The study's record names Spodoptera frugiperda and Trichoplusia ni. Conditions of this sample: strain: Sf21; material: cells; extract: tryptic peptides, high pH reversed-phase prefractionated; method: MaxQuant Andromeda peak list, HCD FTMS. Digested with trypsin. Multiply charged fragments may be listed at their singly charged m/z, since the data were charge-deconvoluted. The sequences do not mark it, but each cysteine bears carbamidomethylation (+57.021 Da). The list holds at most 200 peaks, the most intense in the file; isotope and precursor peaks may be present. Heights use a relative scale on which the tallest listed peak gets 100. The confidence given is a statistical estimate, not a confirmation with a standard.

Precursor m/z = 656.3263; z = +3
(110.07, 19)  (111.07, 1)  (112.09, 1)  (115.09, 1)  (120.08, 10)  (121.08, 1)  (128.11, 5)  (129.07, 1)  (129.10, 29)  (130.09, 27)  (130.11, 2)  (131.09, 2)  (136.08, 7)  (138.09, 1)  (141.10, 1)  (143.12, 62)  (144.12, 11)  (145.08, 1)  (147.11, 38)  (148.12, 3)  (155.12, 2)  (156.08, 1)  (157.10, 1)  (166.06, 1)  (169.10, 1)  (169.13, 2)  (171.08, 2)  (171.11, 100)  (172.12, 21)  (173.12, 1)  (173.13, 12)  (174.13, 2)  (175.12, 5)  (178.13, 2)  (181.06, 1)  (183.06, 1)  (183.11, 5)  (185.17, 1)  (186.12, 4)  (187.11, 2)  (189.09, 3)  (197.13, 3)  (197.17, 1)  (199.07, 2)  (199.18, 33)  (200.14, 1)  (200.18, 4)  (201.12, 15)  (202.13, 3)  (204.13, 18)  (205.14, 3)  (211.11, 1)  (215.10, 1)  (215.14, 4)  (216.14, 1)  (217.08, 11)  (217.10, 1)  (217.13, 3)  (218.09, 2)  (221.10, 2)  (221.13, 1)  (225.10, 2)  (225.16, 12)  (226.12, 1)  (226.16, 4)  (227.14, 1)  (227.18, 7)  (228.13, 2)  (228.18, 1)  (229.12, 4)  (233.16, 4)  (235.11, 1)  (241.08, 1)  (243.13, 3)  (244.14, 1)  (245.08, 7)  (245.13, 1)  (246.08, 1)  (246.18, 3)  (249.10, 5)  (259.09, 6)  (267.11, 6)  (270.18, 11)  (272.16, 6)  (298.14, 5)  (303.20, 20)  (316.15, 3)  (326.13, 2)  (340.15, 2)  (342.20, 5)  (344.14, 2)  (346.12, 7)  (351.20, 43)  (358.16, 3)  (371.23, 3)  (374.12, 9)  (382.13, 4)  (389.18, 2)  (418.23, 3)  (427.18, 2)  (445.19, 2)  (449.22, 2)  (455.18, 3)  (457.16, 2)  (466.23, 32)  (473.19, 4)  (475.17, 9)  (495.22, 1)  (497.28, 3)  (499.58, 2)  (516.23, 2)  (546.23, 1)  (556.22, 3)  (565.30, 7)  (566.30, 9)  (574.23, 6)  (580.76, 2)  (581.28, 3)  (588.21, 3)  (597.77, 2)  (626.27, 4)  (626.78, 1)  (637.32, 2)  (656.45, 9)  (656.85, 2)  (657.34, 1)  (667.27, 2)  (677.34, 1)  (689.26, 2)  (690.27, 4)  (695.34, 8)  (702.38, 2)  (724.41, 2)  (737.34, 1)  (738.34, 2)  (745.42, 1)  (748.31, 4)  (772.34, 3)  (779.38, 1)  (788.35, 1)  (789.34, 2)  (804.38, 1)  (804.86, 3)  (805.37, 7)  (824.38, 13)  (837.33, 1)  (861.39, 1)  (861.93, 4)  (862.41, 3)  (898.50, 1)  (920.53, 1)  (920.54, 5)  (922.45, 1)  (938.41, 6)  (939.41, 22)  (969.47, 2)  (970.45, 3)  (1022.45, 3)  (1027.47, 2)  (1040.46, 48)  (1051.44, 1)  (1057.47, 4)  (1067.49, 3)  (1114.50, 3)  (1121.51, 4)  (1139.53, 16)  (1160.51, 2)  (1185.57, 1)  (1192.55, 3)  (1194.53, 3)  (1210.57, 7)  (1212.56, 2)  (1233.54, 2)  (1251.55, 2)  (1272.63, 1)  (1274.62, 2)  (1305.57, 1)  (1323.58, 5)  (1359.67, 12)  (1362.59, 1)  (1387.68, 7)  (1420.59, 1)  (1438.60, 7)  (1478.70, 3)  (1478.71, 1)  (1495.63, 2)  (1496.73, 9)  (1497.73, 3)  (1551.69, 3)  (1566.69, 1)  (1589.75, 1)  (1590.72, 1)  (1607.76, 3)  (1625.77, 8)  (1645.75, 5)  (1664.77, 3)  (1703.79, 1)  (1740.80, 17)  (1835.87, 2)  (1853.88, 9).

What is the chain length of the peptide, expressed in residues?
The peptide has 16 residues.

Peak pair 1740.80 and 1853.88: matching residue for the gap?
gap=113.08; residue=leucine or isoleucine (L/I); residue mass=113.08

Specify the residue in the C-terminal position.
Lysine [K].

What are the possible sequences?
LLDEHSFRPYQYDGVK, 0.99

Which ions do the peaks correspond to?
immonium H = 110.07, immonium H isotope = 111.07, immonium R-NH3 = 112.09, immonium F = 120.08, immonium F isotope = 121.08, y1-H2O = 129.10, y1-NH3 = 130.09, y1-H2O isotope = 130.11, y1-NH3 isotope = 131.09, immonium Y = 136.08, y1 = 147.11, y1 isotope = 148.12, a2 = 199.18, a2 isotope = 200.18, b2 = 227.18, y2 = 246.18, y3 = 303.20, int. LDE-H2O = 340.15, b3 = 342.20, int. LDE = 358.16, int. DEH = 382.13, int. PYQ = 389.18, y4 = 418.23, int. LDEH = 495.22, int. PYQYD = 667.27, y13-H2O++ = 804.38, b14++ = 861.39, y8 = 969.47, y10 = 1272.63, y11 = 1359.67, y12-H2O = 1478.71, y12 = 1496.73, y12 isotope = 1497.73, y13-H2O = 1607.76, y13 = 1625.77, b13 = 1664.77, b14-H2O = 1703.79, y14 = 1740.80, y15-H2O = 1835.87, y15 = 1853.88

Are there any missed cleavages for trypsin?
The peptide contains none.

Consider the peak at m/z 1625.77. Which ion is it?
The ion y13 accounts for m/z 1625.77: the last 13 residues (EHSFRPYQYDGVK), charge 1+.

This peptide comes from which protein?
Fucosyltransferase (LOC118264033, A0A9R0CX09, Spodoptera frugiperda), residues 363 to 378 (shared; other genes: 1).